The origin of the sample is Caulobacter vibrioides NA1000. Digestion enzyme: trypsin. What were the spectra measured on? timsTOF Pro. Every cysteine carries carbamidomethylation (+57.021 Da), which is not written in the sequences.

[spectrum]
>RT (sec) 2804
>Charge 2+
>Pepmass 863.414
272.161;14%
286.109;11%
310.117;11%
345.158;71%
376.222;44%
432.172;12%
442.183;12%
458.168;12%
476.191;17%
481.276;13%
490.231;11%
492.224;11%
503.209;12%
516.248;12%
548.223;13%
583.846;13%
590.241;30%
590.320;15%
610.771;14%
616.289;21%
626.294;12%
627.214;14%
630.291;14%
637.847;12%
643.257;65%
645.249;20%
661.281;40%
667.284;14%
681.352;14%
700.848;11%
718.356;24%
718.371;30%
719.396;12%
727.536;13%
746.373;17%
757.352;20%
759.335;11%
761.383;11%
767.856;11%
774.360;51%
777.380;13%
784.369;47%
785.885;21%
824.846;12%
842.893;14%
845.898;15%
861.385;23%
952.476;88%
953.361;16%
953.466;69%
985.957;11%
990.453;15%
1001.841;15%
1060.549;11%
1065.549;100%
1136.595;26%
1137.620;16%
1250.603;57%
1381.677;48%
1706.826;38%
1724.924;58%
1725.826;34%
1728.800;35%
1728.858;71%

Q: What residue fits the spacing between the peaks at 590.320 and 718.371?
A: Difference 128.051, in line with glutamine (Q) (residue mass 128.059).

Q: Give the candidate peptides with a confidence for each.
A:
1) SAWMNALSFQDVATGK - 99%

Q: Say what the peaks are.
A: 376.222 y4, 590.320 y6 +DV, 718.371 y7 +Q, 952.476 y9 +SF, 1065.549 y10 +L, 1136.595 y11 +A, 1381.677 y13 +MN, 784.369 y14^2+ +W, 345.158 b3 +SAW, 476.191 b4 +M, 590.241 b5 +N, 661.281 b6 +A, 774.360 b7 +L, 861.385 b8 +S, 643.257 b6-H2O, 990.453 b9-H2O, 1725.826 p, 272.161 internal ALS, 432.172 internal WMN, 490.231 internal FQDV, 503.209 internal AWMN

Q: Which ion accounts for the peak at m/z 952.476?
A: At m/z 952.476: y9, corresponding to the last 9 residues (SFQDVATGK), charge 1+.